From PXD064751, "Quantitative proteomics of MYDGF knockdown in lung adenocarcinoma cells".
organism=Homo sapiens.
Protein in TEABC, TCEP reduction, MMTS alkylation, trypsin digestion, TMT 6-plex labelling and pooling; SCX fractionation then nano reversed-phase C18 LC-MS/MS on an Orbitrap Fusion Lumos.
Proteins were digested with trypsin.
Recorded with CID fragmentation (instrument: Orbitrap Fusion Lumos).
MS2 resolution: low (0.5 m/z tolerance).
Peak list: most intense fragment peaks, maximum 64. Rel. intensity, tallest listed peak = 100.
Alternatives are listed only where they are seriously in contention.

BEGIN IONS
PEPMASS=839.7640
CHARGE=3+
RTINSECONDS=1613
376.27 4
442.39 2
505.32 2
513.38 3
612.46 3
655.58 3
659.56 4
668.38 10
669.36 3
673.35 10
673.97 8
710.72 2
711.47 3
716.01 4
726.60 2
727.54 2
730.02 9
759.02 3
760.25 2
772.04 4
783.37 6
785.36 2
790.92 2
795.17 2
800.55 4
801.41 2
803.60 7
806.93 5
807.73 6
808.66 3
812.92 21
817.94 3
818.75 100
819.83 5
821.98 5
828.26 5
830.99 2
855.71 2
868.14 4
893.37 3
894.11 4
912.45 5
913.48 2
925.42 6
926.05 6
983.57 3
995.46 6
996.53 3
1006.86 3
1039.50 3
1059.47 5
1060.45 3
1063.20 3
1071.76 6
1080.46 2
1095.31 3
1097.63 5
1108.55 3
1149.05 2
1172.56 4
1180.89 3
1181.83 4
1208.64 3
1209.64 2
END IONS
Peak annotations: 376.27 (y1) | 442.39 (b2) | 505.32 (y2) | 513.38 (b3) | 612.46 (b4) | 668.38 (y3) | 669.36 (y3 isotope) | 673.35 (b10++) | 726.60 (b5) | 730.02 (b11++) | 783.37 (y4) | 912.45 (y5) | 913.48 (y5 isotope) | 925.42 (b14++) | 983.57 (b7) | 1059.47 (y6) | 1060.45 (y6 isotope) | 1097.63 (b8) | 1172.56 (y7) | 1208.64 (b9) | 1209.64 (b9 isotope)
Candidates:
#1 [+229.1629]-VLAVNQENE[-18.0106]HLM[+15.9949]EDYEK[+229.1629]	90%
Mass error: +3.1 ppm
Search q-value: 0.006
Protein match: Alpha-actinin-4 (ACTN4, O43707)
Residues: 284-300
Protein's organism: Homo sapiens
Order taken from the database: V1-L2, Q6-E7